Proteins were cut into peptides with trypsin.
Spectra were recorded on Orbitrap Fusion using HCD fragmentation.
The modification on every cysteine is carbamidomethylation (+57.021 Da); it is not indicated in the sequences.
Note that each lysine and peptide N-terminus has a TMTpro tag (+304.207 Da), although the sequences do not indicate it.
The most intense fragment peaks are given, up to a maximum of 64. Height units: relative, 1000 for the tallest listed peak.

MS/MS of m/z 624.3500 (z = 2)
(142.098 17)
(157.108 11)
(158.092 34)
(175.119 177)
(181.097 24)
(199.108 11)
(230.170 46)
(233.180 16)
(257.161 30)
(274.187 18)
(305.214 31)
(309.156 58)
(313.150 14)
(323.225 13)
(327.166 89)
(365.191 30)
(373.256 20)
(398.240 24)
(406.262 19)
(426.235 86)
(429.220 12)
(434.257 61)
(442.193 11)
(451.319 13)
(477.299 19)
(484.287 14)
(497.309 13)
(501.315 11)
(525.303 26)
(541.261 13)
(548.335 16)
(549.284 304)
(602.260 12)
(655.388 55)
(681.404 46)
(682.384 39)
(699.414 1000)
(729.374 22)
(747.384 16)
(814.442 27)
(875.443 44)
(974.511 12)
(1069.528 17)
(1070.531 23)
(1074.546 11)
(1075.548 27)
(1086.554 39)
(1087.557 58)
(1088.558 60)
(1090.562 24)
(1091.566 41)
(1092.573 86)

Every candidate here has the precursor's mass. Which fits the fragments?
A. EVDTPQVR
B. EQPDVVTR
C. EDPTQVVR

Answer: C

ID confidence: secure
Identified fragments: 699.414 (y6); 549.284 (b2); 175.119 (y1); 327.166 (int(PTQ)); 426.235 (int(PTQV)); 434.257 (b1); 309.156 (int(PTQ-H2O)); 681.404 (y6-H2O); 875.443 (b5); 682.384 (y6-NH3); 158.092 (y1-NH3); 305.214 (tag ion); 257.161 (y2-NH3); 814.442 (y7); 525.303 (int(PTQVV)); 181.097 (int(PT-H2O)); 729.374 (b4-H2O); 373.256 (y3); 406.262 (a1); 274.187 (y2); 747.384 (b4); 484.287 (y4-NH3); 974.511 (b6); 157.108 (y1-H2O); 442.193 (int(DPTQ)); 199.108 (int(PT)); 501.315 (y4)